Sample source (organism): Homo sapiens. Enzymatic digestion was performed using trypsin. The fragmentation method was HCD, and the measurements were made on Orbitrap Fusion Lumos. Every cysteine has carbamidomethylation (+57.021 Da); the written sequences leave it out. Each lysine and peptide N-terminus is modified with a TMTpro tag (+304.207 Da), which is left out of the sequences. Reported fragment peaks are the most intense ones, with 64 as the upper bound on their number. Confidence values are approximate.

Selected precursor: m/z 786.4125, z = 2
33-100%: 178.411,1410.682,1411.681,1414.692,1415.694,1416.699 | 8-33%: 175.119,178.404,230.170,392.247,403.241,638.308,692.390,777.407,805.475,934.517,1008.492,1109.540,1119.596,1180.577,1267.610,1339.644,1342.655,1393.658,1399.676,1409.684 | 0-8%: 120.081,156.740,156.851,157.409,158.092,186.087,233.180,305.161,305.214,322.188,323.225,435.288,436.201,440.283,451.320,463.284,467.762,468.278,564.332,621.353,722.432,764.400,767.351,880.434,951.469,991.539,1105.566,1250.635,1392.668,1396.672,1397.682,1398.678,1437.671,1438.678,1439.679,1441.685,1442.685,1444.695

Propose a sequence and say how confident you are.
SATGALEGQMFR
Posterior probability: 0.99

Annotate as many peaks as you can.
{"120.081": "immonium F", "158.092": "y1-NH3", "175.119": "y1", "305.161": "y2-NH3", "305.214": "intact tag", "322.188": "y2", "392.247": "b1", "435.288": "a2", "436.201": "y3-NH3", "463.284": "b2", "564.332": "b3", "621.353": "b4", "638.308": "y5", "692.390": "b5", "767.351": "y6", "777.407": "precursor-H2O++", "805.475": "b6", "880.434": "y7", "934.517": "b7", "951.469": "y8", "991.539": "b8", "1008.492": "y9", "1109.540": "y10", "1119.596": "b9", "1180.577": "y11", "1250.635": "b10"}

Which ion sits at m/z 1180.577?
The peak at m/z 1180.577 is y11: the last 11 residues (ATGALEGQMFR), charge 1+.

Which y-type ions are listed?
y1, y2, y5, y6, y7, y8, y9, y10 and y11.

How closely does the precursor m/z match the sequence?
Using the theoretical m/z of 786.4122, one obtains an error of +0.4 ppm.